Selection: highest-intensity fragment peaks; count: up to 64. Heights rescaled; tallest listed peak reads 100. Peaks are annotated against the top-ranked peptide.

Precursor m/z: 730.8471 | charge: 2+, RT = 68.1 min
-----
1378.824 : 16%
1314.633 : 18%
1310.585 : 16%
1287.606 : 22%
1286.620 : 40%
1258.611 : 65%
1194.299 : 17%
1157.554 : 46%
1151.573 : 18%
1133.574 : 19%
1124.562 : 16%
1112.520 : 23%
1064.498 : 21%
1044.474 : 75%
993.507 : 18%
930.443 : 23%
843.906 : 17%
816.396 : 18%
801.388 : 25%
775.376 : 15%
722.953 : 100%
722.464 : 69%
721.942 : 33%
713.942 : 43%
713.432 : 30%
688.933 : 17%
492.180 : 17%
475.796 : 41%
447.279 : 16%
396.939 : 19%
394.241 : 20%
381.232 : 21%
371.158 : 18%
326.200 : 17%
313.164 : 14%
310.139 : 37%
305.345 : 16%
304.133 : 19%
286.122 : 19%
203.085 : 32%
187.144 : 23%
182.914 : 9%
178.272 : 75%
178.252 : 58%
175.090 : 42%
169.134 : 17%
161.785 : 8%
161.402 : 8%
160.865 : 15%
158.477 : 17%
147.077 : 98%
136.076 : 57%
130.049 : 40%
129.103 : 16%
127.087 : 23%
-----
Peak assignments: 147.08 (y1), 310.14 (y2), 801.39 (y6), 930.44 (y7), 1044.47 (y8), 1157.55 (y9), 1258.61 (y10), 203.09 (b2), 304.13 (b3), 816.40 (b7), 1314.63 (b11), 130.05 (y1-NH3), 286.12 (b3-H2O), 175.09 (a2), 1286.62 (a11), 136.08 (immonium Y)
Top candidate: AMTLNERFTSYQ (secure)
Modified residues: none; Chemical formula: C63H97N17O21S; Calculated monoisotopic mass: 1459.6766 Da; Backbone bonds with an ion: 8 of 11; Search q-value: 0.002; Taxon: Homo sapiens; Order taken from the database: A1-M2, F8-S10

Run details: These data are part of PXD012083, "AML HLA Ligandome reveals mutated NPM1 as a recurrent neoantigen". The biological material was derived from Homo sapiens. Conditions of this sample: clinical group: acute myeloid leukemia; extract: HLA-bound peptides (immunoprecipitation). Sample preparation did not include digestion with a protease. Ion dissociation was performed by HCD.